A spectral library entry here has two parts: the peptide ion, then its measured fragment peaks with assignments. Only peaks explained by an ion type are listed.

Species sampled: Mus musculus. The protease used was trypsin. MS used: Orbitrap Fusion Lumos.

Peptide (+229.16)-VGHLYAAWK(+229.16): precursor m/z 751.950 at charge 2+
MZ: 136.076, RelativeIntensity: 3, ion: imm(Y)
MZ: 159.092, RelativeIntensity: 4, ion: imm(W)
MZ: 167.093, RelativeIntensity: 3, ion: GH-CO internal
MZ: 195.088, RelativeIntensity: 15, ion: GH internal
MZ: 223.156, RelativeIntensity: 4, ion: HL-CO internal
MZ: 230.171, RelativeIntensity: 100, ion: cleaved tag
MZ: 251.151, RelativeIntensity: 5, ion: HL internal
MZ: 277.155, RelativeIntensity: 2, ion: LY internal
MZ: 301.244, RelativeIntensity: 26, ion: a1
MZ: 308.172, RelativeIntensity: 11, ion: GHL internal
MZ: 318.706, RelativeIntensity: 2, ion: b4 2+
MZ: 329.239, RelativeIntensity: 21, ion: b1
MZ: 348.192, RelativeIntensity: 2, ion: LYA internal
MZ: 358.266, RelativeIntensity: 2, ion: a2
MZ: 376.277, RelativeIntensity: 30, ion: y1
MZ: 386.261, RelativeIntensity: 27, ion: b2
MZ: 471.236, RelativeIntensity: 3, ion: GHLY internal
MZ: 495.325, RelativeIntensity: 26, ion: a3
MZ: 523.320, RelativeIntensity: 49, ion: b3
MZ: 562.356, RelativeIntensity: 24, ion: y2
MZ: 608.409, RelativeIntensity: 13, ion: a4
MZ: 633.394, RelativeIntensity: 19, ion: y3
MZ: 636.404, RelativeIntensity: 28, ion: b4
MZ: 704.431, RelativeIntensity: 19, ion: y4
MZ: 771.473, RelativeIntensity: 8, ion: a5
MZ: 799.468, RelativeIntensity: 20, ion: b5
MZ: 842.509, RelativeIntensity: 4, ion: a6
MZ: 867.494, RelativeIntensity: 19, ion: y5
MZ: 870.505, RelativeIntensity: 17, ion: b6
MZ: 913.547, RelativeIntensity: 2, ion: a7
MZ: 914.550, RelativeIntensity: 2, ion: a7 isotope
MZ: 941.542, RelativeIntensity: 10, ion: b7
MZ: 980.578, RelativeIntensity: 11, ion: y6
MZ: 1117.637, RelativeIntensity: 2, ion: y7
MZ: 1118.637, RelativeIntensity: 2, ion: y7 isotope
MZ: 1174.658, RelativeIntensity: 5, ion: y8
Chance of being right: 0.99

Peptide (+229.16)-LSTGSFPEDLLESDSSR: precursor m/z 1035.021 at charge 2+
MZ: 158.093, RelativeIntensity: 8, ion: y1-NH3
MZ: 175.119, RelativeIntensity: 30, ion: y1
MZ: 227.103, RelativeIntensity: 9, ion: PE internal
MZ: 230.170, RelativeIntensity: 100, ion: cleaved tag
MZ: 262.151, RelativeIntensity: 6, ion: y2
MZ: 315.260, RelativeIntensity: 19, ion: a1
MZ: 342.130, RelativeIntensity: 30, ion: PED internal
MZ: 343.255, RelativeIntensity: 26, ion: b1
MZ: 349.184, RelativeIntensity: 50, ion: y3
MZ: 430.287, RelativeIntensity: 17, ion: b2
MZ: 455.213, RelativeIntensity: 8, ion: PEDL internal
MZ: 489.197, RelativeIntensity: 5, ion: FPED internal
MZ: 531.334, RelativeIntensity: 6, ion: b3
MZ: 551.243, RelativeIntensity: 10, ion: y5
MZ: 588.355, RelativeIntensity: 12, ion: b4
MZ: 647.392, RelativeIntensity: 13, ion: a5
MZ: 657.378, RelativeIntensity: 6, ion: b5-H2O
MZ: 675.389, RelativeIntensity: 20, ion: b5
MZ: 793.370, RelativeIntensity: 7, ion: y7
MZ: 794.464, RelativeIntensity: 11, ion: a6
MZ: 804.447, RelativeIntensity: 7, ion: b6-H2O
MZ: 822.456, RelativeIntensity: 21, ion: b6
MZ: 906.452, RelativeIntensity: 28, ion: y8
MZ: 1021.478, RelativeIntensity: 8, ion: y9
MZ: 1163.578, RelativeIntensity: 19, ion: b9
MZ: 1247.575, RelativeIntensity: 8, ion: y11
MZ: 1538.693, RelativeIntensity: 6, ion: y14
MZ: 1726.775, RelativeIntensity: 6, ion: y16
Chance of being right: 0.99

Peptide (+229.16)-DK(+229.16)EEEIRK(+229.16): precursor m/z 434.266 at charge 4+
MZ: 230.171, RelativeIntensity: 100, ion: cleaved tag
MZ: 266.693, RelativeIntensity: 3, ion: y2 2+
MZ: 323.235, RelativeIntensity: 43, ion: y3 2+
MZ: 345.198, RelativeIntensity: 10, ion: b1
MZ: 351.732, RelativeIntensity: 7, ion: b2 2+
MZ: 376.277, RelativeIntensity: 44, ion: y1
MZ: 387.756, RelativeIntensity: 7, ion: y4 2+
MZ: 416.253, RelativeIntensity: 21, ion: b3 2+
MZ: 452.277, RelativeIntensity: 6, ion: y5 2+
MZ: 463.954, RelativeIntensity: 5, ion: y7 3+
MZ: 480.775, RelativeIntensity: 32, ion: b4 2+
MZ: 515.351, RelativeIntensity: 17, ion: y2-NH3
MZ: 516.800, RelativeIntensity: 6, ion: y6 2+
MZ: 545.296, RelativeIntensity: 26, ion: b5 2+
MZ: 628.436, RelativeIntensity: 5, ion: y3-NH3
Chance of being right: 0.99

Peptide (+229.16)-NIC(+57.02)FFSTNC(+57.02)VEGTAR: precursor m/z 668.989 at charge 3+
MZ: 120.081, RelativeIntensity: 100, ion: imm(F)
MZ: 133.043, RelativeIntensity: 14, ion: imm(C(cam))
MZ: 158.093, RelativeIntensity: 5, ion: y1-NH3
MZ: 175.119, RelativeIntensity: 18, ion: y1
MZ: 216.098, RelativeIntensity: 3, ion: TN internal
MZ: 217.098, RelativeIntensity: 2, ion: FS-H2O internal
MZ: 229.130, RelativeIntensity: 5, ion: y2-NH3
MZ: 230.171, RelativeIntensity: 13, ion: cleaved tag
MZ: 232.112, RelativeIntensity: 8, ion: C(+57.02)V-CO internal
MZ: 235.108, RelativeIntensity: 2, ion: FS internal
MZ: 246.157, RelativeIntensity: 6, ion: y2
MZ: 260.107, RelativeIntensity: 2, ion: C(+57.02)V internal
MZ: 275.082, RelativeIntensity: 5, ion: NC(+57.02) internal
MZ: 316.219, RelativeIntensity: 3, ion: a1
MZ: 344.214, RelativeIntensity: 30, ion: b1
MZ: 347.205, RelativeIntensity: 2, ion: y3
MZ: 376.130, RelativeIntensity: 2, ion: TNC(+57.02) internal
MZ: 386.215, RelativeIntensity: 2, ion: y4-H2O
MZ: 387.200, RelativeIntensity: 4, ion: y4-NH3
MZ: 404.226, RelativeIntensity: 27, ion: y4
MZ: 429.303, RelativeIntensity: 13, ion: a2
MZ: 457.298, RelativeIntensity: 34, ion: b2
MZ: 515.259, RelativeIntensity: 6, ion: y5-H2O
MZ: 516.243, RelativeIntensity: 2, ion: y5-NH3
MZ: 533.269, RelativeIntensity: 29, ion: y5
MZ: 589.335, RelativeIntensity: 15, ion: a3
MZ: 617.330, RelativeIntensity: 72, ion: b3
MZ: 632.338, RelativeIntensity: 20, ion: y6
MZ: 736.403, RelativeIntensity: 22, ion: a4
MZ: 764.398, RelativeIntensity: 44, ion: b4
MZ: 792.369, RelativeIntensity: 17, ion: y7
MZ: 883.471, RelativeIntensity: 8, ion: a5
MZ: 889.385, RelativeIntensity: 5, ion: y8-NH3
MZ: 906.411, RelativeIntensity: 13, ion: y8
MZ: 911.466, RelativeIntensity: 14, ion: b5
MZ: 980.488, RelativeIntensity: 5, ion: b6-H2O
MZ: 990.434, RelativeIntensity: 3, ion: y9-NH3
MZ: 998.499, RelativeIntensity: 5, ion: b6
MZ: 1007.459, RelativeIntensity: 8, ion: y9
MZ: 1077.466, RelativeIntensity: 4, ion: y10-NH3
MZ: 1094.491, RelativeIntensity: 12, ion: y10
Chance of being right: 0.99

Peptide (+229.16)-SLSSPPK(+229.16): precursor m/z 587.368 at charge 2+
MZ: 230.171, RelativeIntensity: 100, ion: cleaved tag
MZ: 289.208, RelativeIntensity: 4, ion: a1
MZ: 317.203, RelativeIntensity: 14, ion: b1
MZ: 376.277, RelativeIntensity: 31, ion: y1
MZ: 402.292, RelativeIntensity: 6, ion: a2
MZ: 430.287, RelativeIntensity: 9, ion: b2
MZ: 473.329, RelativeIntensity: 15, ion: y2
MZ: 489.325, RelativeIntensity: 3, ion: a3
MZ: 517.319, RelativeIntensity: 11, ion: b3
MZ: 570.383, RelativeIntensity: 27, ion: y3
MZ: 576.357, RelativeIntensity: 7, ion: a4
MZ: 578.361, RelativeIntensity: 4, ion: parent-H2O 2+
MZ: 604.351, RelativeIntensity: 13, ion: b4
MZ: 657.415, RelativeIntensity: 6, ion: y4
MZ: 744.446, RelativeIntensity: 4, ion: y5
Chance of being right: 0.99